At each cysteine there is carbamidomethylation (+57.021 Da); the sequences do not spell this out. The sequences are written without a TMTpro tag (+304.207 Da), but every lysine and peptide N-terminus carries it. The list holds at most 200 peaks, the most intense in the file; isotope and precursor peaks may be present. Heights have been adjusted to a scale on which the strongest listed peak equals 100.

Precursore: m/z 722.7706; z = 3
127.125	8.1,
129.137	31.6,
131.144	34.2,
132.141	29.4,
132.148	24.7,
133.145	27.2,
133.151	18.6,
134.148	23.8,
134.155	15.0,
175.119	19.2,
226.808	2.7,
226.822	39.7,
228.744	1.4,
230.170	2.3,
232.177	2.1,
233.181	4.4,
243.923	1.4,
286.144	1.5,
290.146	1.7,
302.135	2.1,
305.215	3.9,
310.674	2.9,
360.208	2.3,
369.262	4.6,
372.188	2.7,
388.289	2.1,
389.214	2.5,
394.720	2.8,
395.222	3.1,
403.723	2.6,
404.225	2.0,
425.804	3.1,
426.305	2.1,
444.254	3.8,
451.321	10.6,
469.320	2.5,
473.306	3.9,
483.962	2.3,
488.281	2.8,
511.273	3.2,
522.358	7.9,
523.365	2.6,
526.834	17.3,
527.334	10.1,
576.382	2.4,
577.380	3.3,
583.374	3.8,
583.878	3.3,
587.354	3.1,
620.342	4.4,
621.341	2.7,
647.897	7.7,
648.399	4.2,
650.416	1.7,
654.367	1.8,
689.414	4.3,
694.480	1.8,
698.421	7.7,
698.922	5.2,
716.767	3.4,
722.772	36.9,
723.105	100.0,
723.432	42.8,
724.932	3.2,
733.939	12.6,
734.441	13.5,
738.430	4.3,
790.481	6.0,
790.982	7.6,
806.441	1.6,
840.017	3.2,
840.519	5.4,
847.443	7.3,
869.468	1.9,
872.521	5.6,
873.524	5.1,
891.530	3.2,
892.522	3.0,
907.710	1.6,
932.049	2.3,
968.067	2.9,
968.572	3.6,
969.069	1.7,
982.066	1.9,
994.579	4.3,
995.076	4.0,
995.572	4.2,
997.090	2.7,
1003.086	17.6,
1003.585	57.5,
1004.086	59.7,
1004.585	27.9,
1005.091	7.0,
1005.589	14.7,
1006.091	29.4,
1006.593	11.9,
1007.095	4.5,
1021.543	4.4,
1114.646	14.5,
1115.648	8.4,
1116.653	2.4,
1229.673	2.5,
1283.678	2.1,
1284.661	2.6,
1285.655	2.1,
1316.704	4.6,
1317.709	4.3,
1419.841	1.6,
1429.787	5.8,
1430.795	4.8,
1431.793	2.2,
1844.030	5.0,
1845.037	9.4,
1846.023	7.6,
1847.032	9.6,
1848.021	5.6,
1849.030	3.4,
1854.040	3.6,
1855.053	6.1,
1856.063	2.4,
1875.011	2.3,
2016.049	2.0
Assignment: KLSDLETAIVVVDR
Reliability: almost certain
Formula: C84[13C]14H170N20[15N]4O29
Monoisotopic mass: 2165.2917 Da
Error: -0.8 ppm
Explained intensity: 44%
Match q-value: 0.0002
Observed mass: 2165.290 Da
Order not fixed by the main ion series: none
Fragment matches:
ion	m/z
reporter	127.13
reporter	129.14
reporter	131.14
reporter	132.14
reporter	132.15
reporter	133.15
reporter	133.15
reporter	134.15
reporter	134.16
y1	175.12
y2	290.15
int. ETA	302.14
tag ion	305.22
b1^2	369.26
y3-17	372.19
y3	389.21
b2^2	425.80
b2^2+i	426.31
b3^2	469.32
y4	488.28
b4^2	526.83
b4^2+i	527.33
b5^2	583.37
b5^2+i	583.88
y5	587.35
b6^2	647.90
b6^2+i	648.40
b7-18^2	689.41
b7^2	698.42
b7^2+i	698.92
p-18^3	716.77
p^3	722.77
b8-18^2	724.93
b8^2	733.94
b8^2+i	734.44
b9^2	790.48
b9^2+i	790.98
b10^2	840.02
b10^2+i	840.52
y8	872.52
y8+i	873.52
y10	1114.65
y10+i	1115.65
y10+2i	1116.65
y11	1229.67
y12	1316.70
y12+i	1317.71
y13	1429.79
y13+i	1430.80
y13+2i	1431.79

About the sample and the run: Enzyme: trypsin. Spectra from Orbitrap Fusion Lumos.